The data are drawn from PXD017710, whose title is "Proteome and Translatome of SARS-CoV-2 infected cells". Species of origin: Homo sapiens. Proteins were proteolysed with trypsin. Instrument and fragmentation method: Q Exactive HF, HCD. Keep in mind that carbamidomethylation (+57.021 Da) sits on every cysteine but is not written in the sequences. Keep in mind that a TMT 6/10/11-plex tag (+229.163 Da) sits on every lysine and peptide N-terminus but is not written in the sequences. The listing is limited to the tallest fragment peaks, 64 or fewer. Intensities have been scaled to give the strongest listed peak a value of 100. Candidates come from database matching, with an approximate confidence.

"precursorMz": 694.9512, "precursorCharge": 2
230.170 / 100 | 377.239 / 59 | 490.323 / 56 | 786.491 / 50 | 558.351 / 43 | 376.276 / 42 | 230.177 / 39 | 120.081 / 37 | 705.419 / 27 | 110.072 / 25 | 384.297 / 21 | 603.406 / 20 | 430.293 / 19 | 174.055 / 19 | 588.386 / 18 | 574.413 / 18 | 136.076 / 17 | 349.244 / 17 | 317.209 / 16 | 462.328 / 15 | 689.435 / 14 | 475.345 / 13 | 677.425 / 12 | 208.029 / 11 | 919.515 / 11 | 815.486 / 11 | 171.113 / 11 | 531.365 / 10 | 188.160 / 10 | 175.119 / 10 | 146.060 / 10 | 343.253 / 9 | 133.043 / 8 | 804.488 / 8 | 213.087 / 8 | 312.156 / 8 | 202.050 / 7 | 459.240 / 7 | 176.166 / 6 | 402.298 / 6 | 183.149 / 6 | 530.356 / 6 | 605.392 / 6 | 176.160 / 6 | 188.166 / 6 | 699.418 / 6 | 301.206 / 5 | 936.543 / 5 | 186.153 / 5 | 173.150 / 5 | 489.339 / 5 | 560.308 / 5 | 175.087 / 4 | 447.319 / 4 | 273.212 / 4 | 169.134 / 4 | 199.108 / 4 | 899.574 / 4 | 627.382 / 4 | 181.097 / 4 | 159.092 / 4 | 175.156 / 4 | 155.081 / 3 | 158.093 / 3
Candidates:
- FIIPN(+0.98)VVK - 99%
Chemical formula: C62[13C]8H115N11[15N]2O15 | Calculated monoisotopic mass: 1387.8845 Da | Share of listed intensity explained: 48% | Bonds covered: 7 of 7 | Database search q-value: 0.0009 | Protein match: L-lactate dehydrogenase A chain (LDHA, P00338) | Neutral mass: 1387.888 Da
Explained peaks:
y1: 376.276
y2: 475.345
y3: 574.413
y4: 689.435
y5: 786.491
y6: 899.574
b1: 377.239
b2: 490.323
b3: 603.406
b5: 815.486
a1: 349.244
a2: 462.328
internal PN(+0.98)V: 312.156
immonium F: 120.081
intact tag: 230.170